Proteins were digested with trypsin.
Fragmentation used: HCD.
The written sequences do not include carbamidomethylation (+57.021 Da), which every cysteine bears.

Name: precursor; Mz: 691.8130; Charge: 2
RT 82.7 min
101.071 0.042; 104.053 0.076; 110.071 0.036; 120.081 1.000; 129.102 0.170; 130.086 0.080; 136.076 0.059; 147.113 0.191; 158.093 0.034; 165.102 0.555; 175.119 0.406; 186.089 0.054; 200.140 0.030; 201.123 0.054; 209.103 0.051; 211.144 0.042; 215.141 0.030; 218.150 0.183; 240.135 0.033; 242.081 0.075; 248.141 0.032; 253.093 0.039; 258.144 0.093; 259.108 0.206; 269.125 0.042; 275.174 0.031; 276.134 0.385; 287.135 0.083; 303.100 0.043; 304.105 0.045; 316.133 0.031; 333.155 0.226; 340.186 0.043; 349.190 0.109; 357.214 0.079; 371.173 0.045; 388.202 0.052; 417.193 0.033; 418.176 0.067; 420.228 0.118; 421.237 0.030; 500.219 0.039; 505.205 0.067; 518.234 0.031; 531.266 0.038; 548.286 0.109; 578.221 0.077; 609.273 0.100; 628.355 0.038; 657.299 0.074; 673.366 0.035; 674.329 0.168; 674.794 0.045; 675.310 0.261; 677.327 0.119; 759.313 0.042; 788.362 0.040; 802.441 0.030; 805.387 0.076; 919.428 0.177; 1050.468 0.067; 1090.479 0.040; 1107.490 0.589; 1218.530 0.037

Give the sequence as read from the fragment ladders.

The 2+ precursor ion, m/z 691.8130, has neutral mass 1381.611 Da.

The y series goes from the C-terminus, and its starting value is water plus a proton (19.018):
y1 147.113: +128.095 = K
y2 218.150: +71.037 = A
y3 349.190: +131.040 = M
y4 420.228: +71.038 = A
y5 548.286: +128.058 = Q
y6 677.327: +129.041 = E
y7 805.387: +128.060 = Q
y8 919.428: +114.041 = N
y9 1050.468: +131.040 = M
y10 1107.490: +57.022 = G
Gap between the last y ion and the whole peptide (MH+): 275.13 = a gap (could be F + Q, or K + M(+15.99), in either order)

b fragments, read from the N-terminus, starting with one proton (1.007):
b2 276.134: +275.127 = a gap (could be F + Q, or K + M(+15.99), in either order)
b3 333.155: +57.021 = G

These singly charged ions give only part of the sequence: [275.127]GMNQEQAMAK.

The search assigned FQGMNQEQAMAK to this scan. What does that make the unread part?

275.127 = FQ (calculated 275.127)
Total: 1381.612 Da calculated, 1381.611 Da from the precursor.

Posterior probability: 0.99
Ion assignments:
147.113  y1
218.150  y2
349.190  y3
420.228  y4
548.286  y5
677.327  y6
805.387  y7
919.428  y8
1050.468  y9
1107.490  y10
276.134  b2
333.155  b3
129.102  y1-H2O
130.086  y1-NH3
200.140  y2-H2O
201.123  y2-NH3
788.362  y7-NH3
1218.530  y11-NH3
609.273  y11-H2O(2+)
259.108  b2-NH3
316.133  b3-NH3
248.141  a2
158.093  int. QG-CO
186.089  int. QG
101.071  Imm-Q
104.053  Imm-M
120.081  Imm-F